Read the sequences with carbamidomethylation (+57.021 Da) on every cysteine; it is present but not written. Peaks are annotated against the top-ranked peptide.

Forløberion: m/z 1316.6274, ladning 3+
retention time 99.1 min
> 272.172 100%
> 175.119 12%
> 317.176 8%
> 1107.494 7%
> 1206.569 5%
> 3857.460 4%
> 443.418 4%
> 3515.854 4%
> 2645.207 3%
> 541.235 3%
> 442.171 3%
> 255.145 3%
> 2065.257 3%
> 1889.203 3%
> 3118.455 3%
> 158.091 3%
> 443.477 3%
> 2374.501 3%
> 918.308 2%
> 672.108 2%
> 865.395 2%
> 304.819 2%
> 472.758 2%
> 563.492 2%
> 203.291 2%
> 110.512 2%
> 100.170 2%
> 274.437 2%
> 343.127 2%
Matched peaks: {"175.12": "y1 +R", "272.17": "y2 +P", "865.40": "y7", "1107.49": "y10 +AGN", "1206.57": "y11 +V", "158.09": "y1-NH3", "255.15": "y2-NH3", "2645.21": "y24-H2O", "442.17": "b4-H2O", "541.24": "b5-H2O"}
Shortlist:
1. DGWTVETLLGGVGPNFYGANDFFNAVVAGNTTFEDPR, low, 60%
Observed mass: 3946.860 Da

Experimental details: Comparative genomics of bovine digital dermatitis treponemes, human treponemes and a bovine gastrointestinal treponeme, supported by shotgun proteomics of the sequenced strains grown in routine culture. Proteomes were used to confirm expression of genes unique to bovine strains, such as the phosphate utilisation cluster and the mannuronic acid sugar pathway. Conditions of this sample: material: cell pellet. Proteolysis: trypsin. The peptides were measured on Q Exactive.